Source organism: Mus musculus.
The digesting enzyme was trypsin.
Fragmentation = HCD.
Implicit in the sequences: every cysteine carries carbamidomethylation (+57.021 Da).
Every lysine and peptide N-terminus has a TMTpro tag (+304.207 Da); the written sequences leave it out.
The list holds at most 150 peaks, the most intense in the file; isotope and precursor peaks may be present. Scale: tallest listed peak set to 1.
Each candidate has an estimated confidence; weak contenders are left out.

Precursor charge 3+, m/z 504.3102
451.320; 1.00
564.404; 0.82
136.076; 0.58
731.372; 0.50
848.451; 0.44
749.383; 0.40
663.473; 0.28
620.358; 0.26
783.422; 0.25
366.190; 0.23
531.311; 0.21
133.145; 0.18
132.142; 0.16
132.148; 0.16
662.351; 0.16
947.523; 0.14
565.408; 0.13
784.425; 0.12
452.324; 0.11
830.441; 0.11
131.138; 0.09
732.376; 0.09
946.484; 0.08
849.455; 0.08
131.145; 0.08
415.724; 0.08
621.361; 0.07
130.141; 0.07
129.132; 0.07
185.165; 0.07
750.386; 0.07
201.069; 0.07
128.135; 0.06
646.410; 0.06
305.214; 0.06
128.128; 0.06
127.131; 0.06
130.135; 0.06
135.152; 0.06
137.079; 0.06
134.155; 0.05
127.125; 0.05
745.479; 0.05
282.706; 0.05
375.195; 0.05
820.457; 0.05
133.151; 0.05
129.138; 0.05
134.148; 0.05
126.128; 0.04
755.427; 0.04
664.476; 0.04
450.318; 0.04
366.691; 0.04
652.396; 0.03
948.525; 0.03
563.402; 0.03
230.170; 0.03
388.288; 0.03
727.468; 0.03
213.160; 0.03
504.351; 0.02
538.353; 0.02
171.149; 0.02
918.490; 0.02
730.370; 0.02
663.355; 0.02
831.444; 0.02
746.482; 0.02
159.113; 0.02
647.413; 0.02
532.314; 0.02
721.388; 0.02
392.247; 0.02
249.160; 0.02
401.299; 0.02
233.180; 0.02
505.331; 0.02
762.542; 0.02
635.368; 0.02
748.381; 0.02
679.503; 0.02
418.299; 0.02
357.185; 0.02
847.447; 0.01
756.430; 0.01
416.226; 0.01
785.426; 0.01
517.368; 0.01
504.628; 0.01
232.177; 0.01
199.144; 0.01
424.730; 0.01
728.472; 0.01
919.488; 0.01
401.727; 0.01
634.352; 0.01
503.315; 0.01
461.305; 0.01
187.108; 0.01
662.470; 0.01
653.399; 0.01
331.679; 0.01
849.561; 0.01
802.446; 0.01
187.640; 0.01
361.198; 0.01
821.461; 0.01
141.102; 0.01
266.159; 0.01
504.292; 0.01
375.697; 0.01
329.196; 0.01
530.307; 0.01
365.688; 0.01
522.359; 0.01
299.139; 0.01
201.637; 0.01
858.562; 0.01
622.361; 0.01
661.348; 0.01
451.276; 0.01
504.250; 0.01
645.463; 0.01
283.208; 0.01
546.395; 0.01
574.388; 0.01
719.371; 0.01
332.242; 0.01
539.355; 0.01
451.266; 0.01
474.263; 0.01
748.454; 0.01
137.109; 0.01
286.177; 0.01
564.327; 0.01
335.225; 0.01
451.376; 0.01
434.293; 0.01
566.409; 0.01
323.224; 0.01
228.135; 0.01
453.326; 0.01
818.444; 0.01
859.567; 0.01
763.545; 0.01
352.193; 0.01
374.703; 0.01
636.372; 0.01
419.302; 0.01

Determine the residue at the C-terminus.
Residue: lysine (K).

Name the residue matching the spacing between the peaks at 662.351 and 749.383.
The residue matching the gap of 87.032 is serine (S), residue mass 87.032.

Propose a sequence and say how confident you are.
- PEMSVVLK, probability 99%

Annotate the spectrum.
reporter 126.128
reporter 127.125
reporter 127.131
reporter 128.128
reporter 128.135
reporter 129.132
reporter 129.138
reporter 130.135
reporter 130.141
reporter 131.138
reporter 131.145
reporter 132.142
reporter 132.148
reporter 133.145
reporter 133.151
reporter 134.148
reporter 134.155
reporter 135.152
int. SV-CO 159.113
int. VV-CO 171.149
int. VL-CO 185.165
int. SV 187.108
int. VV 199.144
int. VL 213.160
y2^2+ 282.706
y2^2+ 13C 283.208
int. SVV 286.177
intact tag 305.214
y3^2+ 332.242
y1-NH3 434.293
y1 451.320
y1 13C 452.324
y1 13C2 453.326
b2 531.311
b2 13C 532.314
y2-H2O 546.395
y2 564.404
y2 13C 565.408
y2 13C2 566.409
a3 634.352
y3-H2O 645.463
b3 662.351
b3 13C 663.355
y3 663.473
y3 13C 664.476
a4 721.388
b4-H2O 731.372
b4-H2O 13C 732.376
b4 749.383
b4 13C 750.386
y4 762.542
y4 13C 763.545
a5 820.457
a5 13C 821.461
b5-H2O 830.441
b5-H2O 13C 831.444
b5 848.451
b5 13C 849.455
b6 947.523
b6 13C 948.525

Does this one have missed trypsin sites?
No, none.

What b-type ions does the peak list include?
b2, b3, b4, b5 and b6.

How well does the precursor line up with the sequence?
With a calculated m/z of 504.3101, the error comes to +0.1 ppm.